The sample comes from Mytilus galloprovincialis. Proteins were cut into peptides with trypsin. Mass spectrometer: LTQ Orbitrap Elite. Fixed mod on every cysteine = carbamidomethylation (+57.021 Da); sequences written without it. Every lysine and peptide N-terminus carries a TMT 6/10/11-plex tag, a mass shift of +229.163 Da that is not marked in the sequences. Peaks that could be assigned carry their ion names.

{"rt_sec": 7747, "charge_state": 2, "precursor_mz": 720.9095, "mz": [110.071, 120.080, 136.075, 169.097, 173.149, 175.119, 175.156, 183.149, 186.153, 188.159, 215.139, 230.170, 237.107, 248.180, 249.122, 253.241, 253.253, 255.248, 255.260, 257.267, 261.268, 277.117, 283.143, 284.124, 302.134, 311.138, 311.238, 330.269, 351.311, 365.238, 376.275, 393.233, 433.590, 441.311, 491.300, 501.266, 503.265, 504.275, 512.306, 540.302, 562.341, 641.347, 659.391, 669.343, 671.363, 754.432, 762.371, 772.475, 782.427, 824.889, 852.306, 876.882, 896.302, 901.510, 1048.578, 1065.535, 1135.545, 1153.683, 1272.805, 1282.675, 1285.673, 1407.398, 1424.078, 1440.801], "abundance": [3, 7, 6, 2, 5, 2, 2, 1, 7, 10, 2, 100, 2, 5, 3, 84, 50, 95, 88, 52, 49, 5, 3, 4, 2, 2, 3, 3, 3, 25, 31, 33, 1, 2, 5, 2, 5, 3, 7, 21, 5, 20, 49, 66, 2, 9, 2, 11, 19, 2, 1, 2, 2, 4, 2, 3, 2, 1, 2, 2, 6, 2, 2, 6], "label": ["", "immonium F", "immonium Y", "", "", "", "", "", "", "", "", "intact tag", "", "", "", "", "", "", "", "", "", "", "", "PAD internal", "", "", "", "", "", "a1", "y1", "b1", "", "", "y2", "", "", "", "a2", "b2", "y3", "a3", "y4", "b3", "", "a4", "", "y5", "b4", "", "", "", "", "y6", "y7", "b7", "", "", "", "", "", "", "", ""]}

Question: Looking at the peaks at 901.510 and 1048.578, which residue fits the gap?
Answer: Gap: 147.068 | Match: phenylalanine (F) | Residue mass: 147.068

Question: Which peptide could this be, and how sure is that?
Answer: YFELPADK
Assignment confidence: 0.99
Could also be: none